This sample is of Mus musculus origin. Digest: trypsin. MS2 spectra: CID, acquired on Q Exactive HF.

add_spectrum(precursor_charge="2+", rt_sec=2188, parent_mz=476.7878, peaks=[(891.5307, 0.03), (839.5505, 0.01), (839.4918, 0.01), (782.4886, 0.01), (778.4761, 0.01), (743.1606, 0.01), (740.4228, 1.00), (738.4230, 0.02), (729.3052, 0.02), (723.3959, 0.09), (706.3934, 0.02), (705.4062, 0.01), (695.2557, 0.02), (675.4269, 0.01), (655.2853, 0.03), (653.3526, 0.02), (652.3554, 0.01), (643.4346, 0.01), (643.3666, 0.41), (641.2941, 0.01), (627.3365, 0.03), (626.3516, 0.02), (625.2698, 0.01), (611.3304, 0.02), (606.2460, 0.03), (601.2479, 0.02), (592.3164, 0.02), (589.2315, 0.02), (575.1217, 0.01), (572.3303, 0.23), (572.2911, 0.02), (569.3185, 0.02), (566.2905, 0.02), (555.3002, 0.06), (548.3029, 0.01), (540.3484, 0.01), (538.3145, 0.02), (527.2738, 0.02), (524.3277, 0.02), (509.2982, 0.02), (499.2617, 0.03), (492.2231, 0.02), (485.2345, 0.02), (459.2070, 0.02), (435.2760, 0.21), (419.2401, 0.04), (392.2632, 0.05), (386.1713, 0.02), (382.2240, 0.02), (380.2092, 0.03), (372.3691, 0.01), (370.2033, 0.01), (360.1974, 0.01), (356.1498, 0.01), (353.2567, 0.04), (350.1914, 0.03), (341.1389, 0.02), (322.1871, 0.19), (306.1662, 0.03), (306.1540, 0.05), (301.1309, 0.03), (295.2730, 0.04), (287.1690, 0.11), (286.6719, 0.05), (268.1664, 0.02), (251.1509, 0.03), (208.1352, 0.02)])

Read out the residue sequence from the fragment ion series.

A precursor at m/z 476.7878 with charge 2+ means a neutral mass of 951.561 Da.

Take water plus a proton (19.018) as the start and read the y series from the C-terminus:
y2 322.1871: +303.1693 = a gap that fits F + R (order open)
y3 435.2760: +113.0889 = L/I
y4 572.3303: +137.0543 = H
y5 643.3666: +71.0363 = A
y6 740.4228: +97.0562 = P
y7 839.4918: +99.0690 = V
Last y ion to whole peptide (MH+): 113.08 = L/I

From these steps alone: LVPAHL{303.1693}. Any L could be I.

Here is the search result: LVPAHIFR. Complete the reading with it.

303.1693: FR, 303.170 by calculation
Its calculated mass is 951.565 Da, and the precursor gives 951.561.

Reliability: 0.99
Fragment ions: 740.4228 [y6], 643.3666 [y5], 572.3303 [y4], 435.2760 [y3], 322.1871 [y2], 723.3959 [y6-NH3], 555.3002 [y4-NH3], 286.6719 [y4^2], 419.2401 [internal PAHI], 251.1509 [internal HI], 268.1664 [internal VPA], 626.3516 [y5-NH3], 839.4918 [y7], 778.4761 [b7]